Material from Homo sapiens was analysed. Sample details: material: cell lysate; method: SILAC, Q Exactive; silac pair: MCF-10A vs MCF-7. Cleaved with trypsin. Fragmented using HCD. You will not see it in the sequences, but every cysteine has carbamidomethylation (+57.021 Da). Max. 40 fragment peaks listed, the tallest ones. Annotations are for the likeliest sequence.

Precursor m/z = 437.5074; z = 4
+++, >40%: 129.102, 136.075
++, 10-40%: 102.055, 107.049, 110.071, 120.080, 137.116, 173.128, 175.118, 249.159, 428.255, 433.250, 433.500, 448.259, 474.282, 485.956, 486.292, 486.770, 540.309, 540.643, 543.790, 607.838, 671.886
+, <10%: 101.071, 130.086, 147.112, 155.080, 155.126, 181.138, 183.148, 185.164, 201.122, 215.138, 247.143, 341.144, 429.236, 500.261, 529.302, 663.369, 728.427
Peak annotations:
136.08 Y immonium
175.12 y(1)
433.25 precursor-17(4+)
433.50 precursor-17(4+)+i
448.26 y(10)(3+)
474.28 y(3)
485.96 y(11)(3+)
486.29 y(11)(3+)+i
486.77 y(7)(2+)
540.31 y(12)(3+)
540.64 y(12)(3+)+i
543.79 y(8)(2+)
607.84 y(9)(2+)
663.37 y(10)-17(2+)
671.89 y(10)(2+)
728.43 y(11)(2+)
Putative peptide: KYLKKNNLRDWLR (almost certain)
Formula: C80H131N25O19; Monoisotopic mass: 1746.0053 Da; Precursor mass error: -2.8 ppm; Backbone bonds with an ion: 8 of 12